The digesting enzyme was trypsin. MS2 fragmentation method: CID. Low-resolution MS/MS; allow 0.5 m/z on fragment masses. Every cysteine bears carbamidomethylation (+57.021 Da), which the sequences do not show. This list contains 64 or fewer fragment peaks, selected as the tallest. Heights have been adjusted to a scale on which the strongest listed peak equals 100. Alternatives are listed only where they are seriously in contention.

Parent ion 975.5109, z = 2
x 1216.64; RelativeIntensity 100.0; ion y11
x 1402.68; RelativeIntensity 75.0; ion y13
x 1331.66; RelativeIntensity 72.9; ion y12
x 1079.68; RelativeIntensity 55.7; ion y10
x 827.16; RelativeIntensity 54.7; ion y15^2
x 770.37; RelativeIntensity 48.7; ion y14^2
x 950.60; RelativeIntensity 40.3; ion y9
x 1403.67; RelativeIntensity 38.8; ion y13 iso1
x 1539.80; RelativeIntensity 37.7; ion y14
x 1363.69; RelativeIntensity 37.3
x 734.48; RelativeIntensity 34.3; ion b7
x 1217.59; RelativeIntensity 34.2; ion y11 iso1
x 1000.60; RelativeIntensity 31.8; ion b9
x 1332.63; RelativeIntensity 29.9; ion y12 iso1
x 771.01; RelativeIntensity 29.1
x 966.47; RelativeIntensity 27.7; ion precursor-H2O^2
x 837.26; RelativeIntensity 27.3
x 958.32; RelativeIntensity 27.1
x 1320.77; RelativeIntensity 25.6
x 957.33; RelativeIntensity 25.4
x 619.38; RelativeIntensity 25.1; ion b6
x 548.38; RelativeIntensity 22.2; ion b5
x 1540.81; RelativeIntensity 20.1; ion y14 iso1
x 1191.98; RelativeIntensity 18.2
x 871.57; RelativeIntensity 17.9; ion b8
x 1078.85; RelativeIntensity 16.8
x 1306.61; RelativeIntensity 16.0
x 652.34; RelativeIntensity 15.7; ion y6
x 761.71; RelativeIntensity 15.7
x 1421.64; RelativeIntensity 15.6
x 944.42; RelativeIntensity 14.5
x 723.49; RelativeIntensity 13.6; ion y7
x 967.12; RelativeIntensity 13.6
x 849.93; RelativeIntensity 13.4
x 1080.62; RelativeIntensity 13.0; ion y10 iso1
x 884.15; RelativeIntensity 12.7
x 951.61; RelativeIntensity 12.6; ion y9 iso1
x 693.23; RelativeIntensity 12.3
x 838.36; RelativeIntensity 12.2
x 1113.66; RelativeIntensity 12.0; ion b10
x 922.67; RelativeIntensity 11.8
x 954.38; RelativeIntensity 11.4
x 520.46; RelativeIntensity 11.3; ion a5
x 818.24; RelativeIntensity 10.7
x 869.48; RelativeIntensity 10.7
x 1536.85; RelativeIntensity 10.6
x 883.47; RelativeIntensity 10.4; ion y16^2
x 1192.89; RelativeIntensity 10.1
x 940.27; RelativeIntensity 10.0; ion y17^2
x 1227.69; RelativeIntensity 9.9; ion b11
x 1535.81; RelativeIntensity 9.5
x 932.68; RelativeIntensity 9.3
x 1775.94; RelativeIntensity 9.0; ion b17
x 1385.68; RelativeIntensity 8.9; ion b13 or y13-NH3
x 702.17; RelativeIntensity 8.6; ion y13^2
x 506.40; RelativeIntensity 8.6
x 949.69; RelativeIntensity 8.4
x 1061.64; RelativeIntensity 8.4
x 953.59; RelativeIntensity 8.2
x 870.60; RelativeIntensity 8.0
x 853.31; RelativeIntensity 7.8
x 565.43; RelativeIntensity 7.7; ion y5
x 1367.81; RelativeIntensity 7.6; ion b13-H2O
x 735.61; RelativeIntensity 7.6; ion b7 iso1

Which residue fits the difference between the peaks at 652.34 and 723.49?
Gap 71.15: alanine (A), residue mass 71.04.

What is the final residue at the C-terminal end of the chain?
Arginine, i.e. R.

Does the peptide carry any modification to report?
Modifications to report: none.

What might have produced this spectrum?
{"ALILHADHELNASAFTAR": 0.99}

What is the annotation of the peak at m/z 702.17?
Ion y13^2 is the peak at m/z 702.17: the last 13 residues (ADHELNASAFTAR), charge 2+.

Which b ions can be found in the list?
b5, b6, b7, b8, b9, b10, b11 and b17.

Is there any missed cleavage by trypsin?
Count: 0.